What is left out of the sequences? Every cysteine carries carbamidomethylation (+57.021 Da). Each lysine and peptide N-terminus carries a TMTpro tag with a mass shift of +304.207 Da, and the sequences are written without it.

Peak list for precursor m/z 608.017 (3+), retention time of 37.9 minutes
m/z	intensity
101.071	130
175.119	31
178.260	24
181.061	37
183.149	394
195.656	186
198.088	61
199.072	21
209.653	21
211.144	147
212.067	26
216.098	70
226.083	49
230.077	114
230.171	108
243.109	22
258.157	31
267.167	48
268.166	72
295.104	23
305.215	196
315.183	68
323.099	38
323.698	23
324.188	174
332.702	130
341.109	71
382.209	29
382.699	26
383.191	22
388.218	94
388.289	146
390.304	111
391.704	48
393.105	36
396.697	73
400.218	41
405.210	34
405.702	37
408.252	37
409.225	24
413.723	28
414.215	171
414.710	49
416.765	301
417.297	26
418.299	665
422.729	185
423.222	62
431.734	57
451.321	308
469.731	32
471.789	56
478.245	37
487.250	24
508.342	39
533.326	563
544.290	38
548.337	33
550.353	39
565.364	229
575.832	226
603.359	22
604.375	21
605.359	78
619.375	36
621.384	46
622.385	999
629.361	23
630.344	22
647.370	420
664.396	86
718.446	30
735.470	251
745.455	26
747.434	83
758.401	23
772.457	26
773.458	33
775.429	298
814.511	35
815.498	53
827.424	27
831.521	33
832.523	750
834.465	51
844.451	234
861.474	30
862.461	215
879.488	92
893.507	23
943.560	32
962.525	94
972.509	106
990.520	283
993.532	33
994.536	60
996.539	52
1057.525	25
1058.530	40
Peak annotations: y3 at 622.385, y5 at 832.523, b1 at 418.299, b2 at 533.326, b3 at 647.370, internal PL-CO at 183.149, y1 at 451.321, y5++ at 416.765, b4 at 775.429, b6 at 990.520, y4 at 735.470, b5-H2O at 844.451, y2 at 565.364, b5 at 862.461, whole tag at 305.215, internal PL at 211.144, immonium Q at 101.071, internal DN at 230.077, a1 at 390.304, b6-H2O at 972.509, a6 at 962.525, a4 at 747.434, y3-NH3 at 605.359, internal PLG at 268.166, internal QS at 216.098, internal QS-H2O at 198.088, y5-NH3 at 815.498, a5 at 834.465, y5-NH3++ at 408.252, a3 at 619.375, y2-NH3 at 548.337, y6-NH3 at 943.560, y4-NH3 at 718.446, internal PLGN at 382.209, b3-H2O at 629.361, b4-NH3 at 758.401, internal NQ at 243.109, b3-NH3 at 630.344, y3-H2O at 604.375
Top hit: IDNQSQPLGNK (prob. 99%)
Monoisotopic mass: 1821.0242 Da
Intensity explained: 69%
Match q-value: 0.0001
Protein match: Tropomodulin-1 (Tmod1, P49813)
Location: 287-297
Measured neutral mass: 1821.029 Da
Residues the ladder does not order: none

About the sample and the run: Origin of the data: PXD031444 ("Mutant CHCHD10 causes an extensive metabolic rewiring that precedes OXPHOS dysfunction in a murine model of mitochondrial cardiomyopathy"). Derived from Mus musculus. Experimental condition: material: heart. The protein sample was treated with trypsin for digestion. MS instrument: Orbitrap Fusion Lumos | fragmentation: HCD.